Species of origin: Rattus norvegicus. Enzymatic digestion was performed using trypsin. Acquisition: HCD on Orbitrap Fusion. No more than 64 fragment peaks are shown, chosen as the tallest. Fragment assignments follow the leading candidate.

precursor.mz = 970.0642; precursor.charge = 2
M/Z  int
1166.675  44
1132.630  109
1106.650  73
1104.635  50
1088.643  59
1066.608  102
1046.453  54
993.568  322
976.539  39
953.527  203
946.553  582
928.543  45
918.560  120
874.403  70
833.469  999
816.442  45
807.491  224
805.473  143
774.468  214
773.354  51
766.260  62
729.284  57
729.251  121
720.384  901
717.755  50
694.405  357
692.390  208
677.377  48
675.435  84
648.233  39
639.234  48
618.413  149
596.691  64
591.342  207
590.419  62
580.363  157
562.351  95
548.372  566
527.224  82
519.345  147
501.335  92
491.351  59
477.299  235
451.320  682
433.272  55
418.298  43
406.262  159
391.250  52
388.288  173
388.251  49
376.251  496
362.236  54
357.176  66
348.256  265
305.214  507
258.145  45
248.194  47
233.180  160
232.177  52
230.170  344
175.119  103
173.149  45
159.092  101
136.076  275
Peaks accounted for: 451.320: y1 +K[+304.2071], 580.363: y2 +E, 694.405: y3 +N, 807.491: y4 +L, 993.568: y5 +W, 1106.650: y6 +I, 376.251: b1 +[+304.2071]-A, 477.299: b2 +T, 591.342: b3 +N, 720.384: b4 +E, 833.469: b5 +L, 946.553: b6 +I, 1132.630: b7 +W, 562.351: y2-H2O, 677.377: y3-NH3, 976.539: y5-NH3, 1088.643: y6-H2O, 816.442: b5-NH3, 928.543: b6-H2O, 348.256: a1, 692.390: a4, 805.473: a5, 918.560: a6, 1104.635: a7, 357.176: int NEL, 159.092: immonium W, 305.214: cleaved tag
Assignment: [+304.2071]-ATNELIWLNEK[+304.2071]
Confidence in the match: confident, 99%
PTMs: a TMTpro tag on the N-terminus and a TMTpro tag on K11
Molecular formula: C76[13C]14H145N17[15N]4O25
Share of listed intensity explained: 64%
Backbone bonds with an ion: 10 of 10
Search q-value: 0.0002
Source protein: Dystonin (Dst, A0A8I5ZQD4)
Organism: Rattus norvegicus
Observed mass: 1938.114 Da
Residues the ladder does not order: none